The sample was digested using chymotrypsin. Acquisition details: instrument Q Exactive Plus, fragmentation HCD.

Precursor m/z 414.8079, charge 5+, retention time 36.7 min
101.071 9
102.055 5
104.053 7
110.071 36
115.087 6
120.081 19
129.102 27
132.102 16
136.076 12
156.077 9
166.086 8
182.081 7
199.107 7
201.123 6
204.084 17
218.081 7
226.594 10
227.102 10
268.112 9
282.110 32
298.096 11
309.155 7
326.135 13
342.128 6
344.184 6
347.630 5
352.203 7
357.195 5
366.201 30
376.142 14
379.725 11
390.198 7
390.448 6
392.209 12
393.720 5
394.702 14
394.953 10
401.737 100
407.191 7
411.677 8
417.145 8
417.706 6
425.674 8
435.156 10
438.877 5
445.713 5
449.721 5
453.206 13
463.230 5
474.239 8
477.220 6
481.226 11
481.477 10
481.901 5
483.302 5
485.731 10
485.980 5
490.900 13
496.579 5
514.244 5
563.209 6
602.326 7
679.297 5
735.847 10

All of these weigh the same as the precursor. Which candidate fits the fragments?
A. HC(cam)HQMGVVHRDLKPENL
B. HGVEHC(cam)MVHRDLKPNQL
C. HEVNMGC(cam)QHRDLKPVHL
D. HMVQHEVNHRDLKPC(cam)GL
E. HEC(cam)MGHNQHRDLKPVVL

A = HC(cam)HQMGVVHRDLKPENL. Ion matches (b and y): 13 for A, 1 for B, 1 for C, 1 for D and 1 for E.

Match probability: 99%
Annotated peaks:
m/z 101.071: immonium Q
m/z 102.055: immonium E
m/z 104.053: immonium M
m/z 110.071: immonium H
m/z 132.102: y1
m/z 218.081: b3^2
m/z 282.110: b4^2
m/z 298.096: b2
m/z 347.630: b5^2
m/z 376.142: b6^2
m/z 417.145: b3-H2O
m/z 425.674: b7^2
m/z 435.156: b3
m/z 453.206: b11^3
m/z 490.900: b12^3
m/z 563.209: b4
m/z 602.326: y10-NH3^2
m/z 679.297: b11^2
m/z 735.847: b12^2